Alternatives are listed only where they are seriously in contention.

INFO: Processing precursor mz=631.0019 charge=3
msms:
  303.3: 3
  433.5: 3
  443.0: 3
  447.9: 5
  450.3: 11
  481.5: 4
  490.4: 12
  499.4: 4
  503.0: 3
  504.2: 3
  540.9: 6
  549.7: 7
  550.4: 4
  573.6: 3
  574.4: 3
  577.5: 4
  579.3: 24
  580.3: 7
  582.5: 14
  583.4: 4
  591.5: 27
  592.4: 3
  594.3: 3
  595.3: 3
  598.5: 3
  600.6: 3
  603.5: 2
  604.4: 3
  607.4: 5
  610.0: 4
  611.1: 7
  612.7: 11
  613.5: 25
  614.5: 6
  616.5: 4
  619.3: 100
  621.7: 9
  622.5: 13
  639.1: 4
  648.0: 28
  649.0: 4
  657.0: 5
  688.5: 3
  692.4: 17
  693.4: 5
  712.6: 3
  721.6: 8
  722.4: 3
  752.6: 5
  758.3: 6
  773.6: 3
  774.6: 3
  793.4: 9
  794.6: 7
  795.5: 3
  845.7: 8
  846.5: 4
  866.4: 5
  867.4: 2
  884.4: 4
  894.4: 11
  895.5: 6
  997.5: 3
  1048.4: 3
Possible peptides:
#1 QLQQIDGTLTTIEFQR (near certain, 99%)
Molecular formula: C82H135N23O28
Monoisotopic mass: 1889.9847 Da
Error: -0.4 ppm
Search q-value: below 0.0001
Neutral mass: 1889.984 Da
Peak identities: {"y2 +QR": 303.3, "y3 +F": 450.3, "y4 +E": 579.3, "y5 +I": 692.4, "y6 +T": 793.4, "y7 +T": 894.4, "b8": 884.4, "b9 +L": 997.5, "b13++": 721.6, "b5-NH3": 594.3, "b9-H2O++": 490.4, "b11-H2O++": 591.5, "b12-H2O++": 648.0, "y4 iso1": 580.3, "y5 iso1": 693.4, "y7 iso1": 895.5}

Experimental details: The sample was prepared from Magallana gigas. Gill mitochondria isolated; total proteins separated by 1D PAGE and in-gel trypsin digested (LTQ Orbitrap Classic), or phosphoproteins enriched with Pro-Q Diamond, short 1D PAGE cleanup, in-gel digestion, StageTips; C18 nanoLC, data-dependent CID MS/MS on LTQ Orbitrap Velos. Sample conditions: material: gill mitochondria; extract: phosphoprotein-enriched mitochondrial proteins. Peptides were produced with trypsin as the protease. Expect fragment mass errors of up to 0.5 m/z.